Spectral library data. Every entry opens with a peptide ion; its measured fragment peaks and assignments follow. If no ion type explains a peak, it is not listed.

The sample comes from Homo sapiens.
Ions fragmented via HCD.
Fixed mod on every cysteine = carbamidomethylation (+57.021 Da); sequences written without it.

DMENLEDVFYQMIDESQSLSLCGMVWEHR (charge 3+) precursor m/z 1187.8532
104.053   10 [immonium M] / 120.081   9 [immonium F] / 136.075   14 [immonium Y] / 175.119   44 [y(1)] / 219.079   100 [a(2)] / 247.075   57 [b(2)] / 312.179   45 [y(2)] / 358.161   12 [int LED] /
376.118   39 [b(3)] / 423.170   9 [int YQM] / 439.198   42 [int FYQ] / 441.220   14 [y(3)] / 472.206   12 [int NLED] / 490.159   42 [b(4)] / 537.726   9 [y(8)^2+] / 575.250   10 [a(5)] /
603.244   42 [b(5)] / 627.297   58 [y(4)] / 726.364   27 [y(5)] / 914.424   31 [y(7)] / 1074.453   40 [y(8)] / 1145.006   10 [y(19)-NH3^2+] / 1235.051   9 [y(20)^2+] / 1274.583   51 [y(10)] /
1474.676   25 [y(12)]
Probability: 99%

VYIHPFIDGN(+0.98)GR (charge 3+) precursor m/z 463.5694
120.081   8 [immonium F] / 136.076   69 [immonium Y] / 158.093   3 [y(1)-NH3] / 175.118   10 [y(1)] / 215.113   6 [y(2)-NH3] / 223.155   11 [int IH-CO] / 232.140   100 [y(2)] / 235.120   11 [int HP] /
235.143   54 [a(2)] / 245.128   12 [b(2)-H2O] / 251.150   42 [int IH] / 263.138   10 [b(2)] / 329.158   2 [y(3)-H2O] / 347.167   6 [y(3)] / 404.188   52 [y(4)] / 414.214   35 [int YIH] /
438.711   10 [y(8)^2+] / 473.238   3 [int PFID] / 498.237   22 [y(9)-H2O^2+] / 507.243   12 [y(9)^2+] / 513.280   6 [b(4)] / 519.216   26 [y(5)] / 632.296   10 [y(6)] / 645.315   7 [y(11)^2+] /
757.404   5 [b(6)] / 779.366   11 [y(7)] / 858.406   3 [y(8)-H2O] / 876.421   72 [y(8)]
Probability: 99%

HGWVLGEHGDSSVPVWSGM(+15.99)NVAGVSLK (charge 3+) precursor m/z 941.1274
195.088   21 [b(2)] / 197.128   24 [int VP] / 347.229   35 [y(3)] / 381.168   15 [b(3)] / 480.235   13 [b(4)] / 503.318   16 [y(5)] / 544.750   18 [b(10)^2+] / 574.356   17 [y(6)] /
588.263   14 [b(11)^2+] / 593.319   7 [b(5)] / 622.776   72 [b(12)-H2O^2+] / 631.780   39 [b(12)^2+] / 632.820   22 [y(12)^2+] / 672.307   84 [b(13)-H2O^2+] / 681.312   46 [b(13)^2+] / 729.834   23 [b(14)^2+] /
730.878   90 [y(14)^2+] / 779.375   32 [b(7)] / 872.411   19 [b(16)^2+] / 915.929   12 [b(17)^2+] / 916.434   16 [b(8)] / 935.119   14 [precursor-H2O^3+] / 935.440   19 [precursor-NH3^3+] / 974.499   10 [y(10)-NH3] /
991.526   36 [y(10)] / 1078.560   63 [y(11)] / 1200.633   7 [y(12)-CH4SO] / 1262.557   12 [b(12)] / 1264.644   56 [y(12)] / 1333.636   13 [y(26)-H2O^2+] / 1343.628   30 [b(13)-H2O] / 1346.683   13 [y(13)-NH3] /
1361.630   68 [b(13)] / 1396.757   26 [y(14)-CH4SO] / 1460.759   100 [y(14)] / 1557.756   11 [b(15)]
Probability: 99%